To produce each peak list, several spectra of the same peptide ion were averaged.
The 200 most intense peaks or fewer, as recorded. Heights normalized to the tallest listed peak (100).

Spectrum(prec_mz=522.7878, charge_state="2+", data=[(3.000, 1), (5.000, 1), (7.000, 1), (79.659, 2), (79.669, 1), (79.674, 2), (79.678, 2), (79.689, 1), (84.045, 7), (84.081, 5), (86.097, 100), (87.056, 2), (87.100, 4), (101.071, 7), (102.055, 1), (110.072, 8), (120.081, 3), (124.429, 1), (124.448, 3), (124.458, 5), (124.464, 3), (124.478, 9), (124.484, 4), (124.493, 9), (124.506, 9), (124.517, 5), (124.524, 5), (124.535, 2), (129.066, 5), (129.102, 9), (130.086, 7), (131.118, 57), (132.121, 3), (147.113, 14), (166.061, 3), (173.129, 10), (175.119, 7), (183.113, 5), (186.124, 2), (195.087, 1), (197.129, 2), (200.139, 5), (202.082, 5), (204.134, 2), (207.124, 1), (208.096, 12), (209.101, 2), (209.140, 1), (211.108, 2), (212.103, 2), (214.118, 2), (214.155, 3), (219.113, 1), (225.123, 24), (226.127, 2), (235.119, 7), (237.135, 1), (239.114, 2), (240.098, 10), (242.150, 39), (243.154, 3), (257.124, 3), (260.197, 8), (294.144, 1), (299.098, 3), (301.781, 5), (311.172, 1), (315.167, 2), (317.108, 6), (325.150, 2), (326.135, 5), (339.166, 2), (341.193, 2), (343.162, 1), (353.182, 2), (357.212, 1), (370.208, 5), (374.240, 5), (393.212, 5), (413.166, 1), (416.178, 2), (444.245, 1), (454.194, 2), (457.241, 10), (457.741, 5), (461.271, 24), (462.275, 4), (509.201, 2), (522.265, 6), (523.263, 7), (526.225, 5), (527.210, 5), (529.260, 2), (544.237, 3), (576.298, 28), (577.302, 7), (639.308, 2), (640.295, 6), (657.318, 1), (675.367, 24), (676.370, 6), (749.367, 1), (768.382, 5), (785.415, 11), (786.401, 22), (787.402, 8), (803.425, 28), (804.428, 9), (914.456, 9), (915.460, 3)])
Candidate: LQQVDSNIK - almost certain
Elemental formula: C44H77N13O16 | Intensity explained: 62% | Bond coverage: 7 of 8 | Taxon: Escherichia coli | Order not fixed by the main ion series: L1-Q2
Assigned peaks: 86.10 = L/I immonium | 242.15 = b2 | 576.30 = y5 | 803.43 = y7 | 461.27 = y4 | 225.12 = b2-NH3 | 675.37 = y6 | 786.40 = y7-NH3 | 147.11 = y1 | 785.42 = y7-H2O | 457.24 = y8-H2O^2 | 129.10 = y1-H2O | 804.43 = y7 M+1 | 914.46 = y8-NH3 | 787.40 = y7-NH3 M+1 | 260.20 = y2 | 101.07 = Q immonium | 84.05 = Q-NH3 immonium | 130.09 = y1-NH3 | 577.30 = y5 M+1 | 676.37 = y6 M+1 | 317.11 = int. DSN | 374.24 = y3 | 202.08 = int. SN | 370.21 = b3 | 84.08 = K-NH3 immonium | 457.74 = y8-H2O^2 M+1 | 393.21 = y7-H2O^2 | 462.28 = y4 M+1 | 87.10 = L/I immonium M+1 | 214.16 = a2 | 243.15 = b2 M+1 | 915.46 = y8-NH3 M+1 | 257.12 = int. QQ | 299.10 = int. DSN-H2O | 416.18 = int. VDSN | 315.17 = int. SNI | 353.18 = b3-NH3 | 87.06 = N immonium | 226.13 = b2-NH3 M+1 | 357.21 = y3-NH3 | 343.16 = int. QVD | 444.25 = y4-NH3

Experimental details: Organism of origin: Escherichia coli. Fragmentation by HCD.